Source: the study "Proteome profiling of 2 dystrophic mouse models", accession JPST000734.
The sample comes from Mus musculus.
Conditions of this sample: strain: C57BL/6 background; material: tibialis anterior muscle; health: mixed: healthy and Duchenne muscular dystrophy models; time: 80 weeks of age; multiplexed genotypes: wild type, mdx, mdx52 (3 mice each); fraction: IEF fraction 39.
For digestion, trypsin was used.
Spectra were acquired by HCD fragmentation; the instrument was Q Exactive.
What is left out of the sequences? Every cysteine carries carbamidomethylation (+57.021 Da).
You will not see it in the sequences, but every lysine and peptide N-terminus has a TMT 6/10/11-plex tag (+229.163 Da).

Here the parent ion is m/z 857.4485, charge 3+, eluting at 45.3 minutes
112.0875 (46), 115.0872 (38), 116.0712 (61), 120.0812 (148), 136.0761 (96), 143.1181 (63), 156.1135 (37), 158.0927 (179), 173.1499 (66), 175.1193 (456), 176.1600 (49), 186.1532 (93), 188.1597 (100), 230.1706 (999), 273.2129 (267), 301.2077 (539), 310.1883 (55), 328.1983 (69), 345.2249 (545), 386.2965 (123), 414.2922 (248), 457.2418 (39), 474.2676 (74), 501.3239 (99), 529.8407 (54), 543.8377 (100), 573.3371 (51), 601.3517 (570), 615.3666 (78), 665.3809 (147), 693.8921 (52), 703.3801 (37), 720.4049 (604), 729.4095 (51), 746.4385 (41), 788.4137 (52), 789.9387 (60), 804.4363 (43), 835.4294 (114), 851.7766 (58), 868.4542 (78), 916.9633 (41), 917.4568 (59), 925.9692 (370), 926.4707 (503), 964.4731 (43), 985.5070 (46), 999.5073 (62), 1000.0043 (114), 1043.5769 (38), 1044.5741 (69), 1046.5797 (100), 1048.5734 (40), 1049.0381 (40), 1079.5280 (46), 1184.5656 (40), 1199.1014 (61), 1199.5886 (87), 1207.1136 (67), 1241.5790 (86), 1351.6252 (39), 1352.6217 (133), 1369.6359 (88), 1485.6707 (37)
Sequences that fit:
- AISNNKDQGGYEDFVEGLR [0.99]
Modified residues: only the fixed ones
Calculated monoisotopic mass: 2569.3178 Da
Intensity explained: 84%
Bond coverage: 16 of 18
Protein: Myosin light chain 1/3, skeletal muscle isoform (Myl1, P05977)
Location: 113-131
Taxon: Mus musculus
Measured neutral mass: 2569.324 Da
Residues the ladder does not order: G10-Y11, G17-L18
Annotation: 175.12 (y1); 345.22 (y3); 474.27 (y4); 573.34 (y5); 720.40 (y6); 835.43 (y7); 964.47 (y8); 1184.57 (y10); 1241.58 (y11); 1369.64 (y12); 301.21 (b1); 414.29 (b2); 501.32 (b3); 615.37 (b4); 729.41 (b5); 543.84 (b6^2); 601.35 (b7^2); 665.38 (b8^2); 693.89 (b9^2); 868.45 (b12^2); 925.97 (b13^2); 999.51 (b14^2); 1049.04 (b15^2); 158.09 (y1-NH3); 328.20 (y3-NH3); 457.24 (y4-NH3); 703.38 (y6-NH3); 1351.63 (y12-H2O); 1352.62 (y12-NH3); 916.96 (b13-H2O^2); 917.46 (b13-NH3^2); 273.21 (a1); 386.30 (a2); 851.78 (parent-NH3^3); 112.09 (imm(R-NH3)); 120.08 (imm(F)); 136.08 (imm(Y)); 230.17 (intact tag); 926.47 (b13^2 M+1); 1000.00 (b14^2 M+1)